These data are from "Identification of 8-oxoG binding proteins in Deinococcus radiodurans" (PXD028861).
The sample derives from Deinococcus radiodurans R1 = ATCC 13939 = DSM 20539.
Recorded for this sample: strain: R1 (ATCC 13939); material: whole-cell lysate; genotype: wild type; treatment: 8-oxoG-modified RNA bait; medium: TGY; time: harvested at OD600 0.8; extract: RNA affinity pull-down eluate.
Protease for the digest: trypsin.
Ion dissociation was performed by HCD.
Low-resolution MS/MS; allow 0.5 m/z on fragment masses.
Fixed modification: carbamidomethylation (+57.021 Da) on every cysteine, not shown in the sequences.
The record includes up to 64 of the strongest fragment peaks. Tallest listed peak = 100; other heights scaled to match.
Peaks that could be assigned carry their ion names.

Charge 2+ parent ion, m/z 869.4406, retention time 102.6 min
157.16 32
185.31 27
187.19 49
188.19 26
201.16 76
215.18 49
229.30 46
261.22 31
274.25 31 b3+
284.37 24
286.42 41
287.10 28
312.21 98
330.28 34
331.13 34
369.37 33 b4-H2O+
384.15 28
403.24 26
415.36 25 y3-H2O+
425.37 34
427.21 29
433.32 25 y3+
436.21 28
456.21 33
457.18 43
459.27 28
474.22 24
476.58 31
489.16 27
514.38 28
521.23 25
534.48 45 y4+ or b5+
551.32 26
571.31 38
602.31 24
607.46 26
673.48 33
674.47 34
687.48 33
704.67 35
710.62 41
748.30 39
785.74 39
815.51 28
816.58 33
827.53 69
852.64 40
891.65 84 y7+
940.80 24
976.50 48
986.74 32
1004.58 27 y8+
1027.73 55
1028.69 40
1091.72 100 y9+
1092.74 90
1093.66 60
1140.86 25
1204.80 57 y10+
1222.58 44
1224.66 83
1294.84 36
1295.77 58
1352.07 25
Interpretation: GDTIFISLPM[+15.9949]LTEER [99%]
PTMs: oxidation on M10
Chemical formula: C76H124N18O26S
Calculated monoisotopic mass: 1736.8655 Da
Error: +0.7 ppm
Share of listed intensity explained: 17%
Cleavages seen: 6 of 14
Source protein: Ribosome-recycling factor (frr, Q9RU82)
Precursor neutral mass: 1736.867 Da
Stretches of unproven order: G1-T3, I4-F5, P9-T12, E13-R15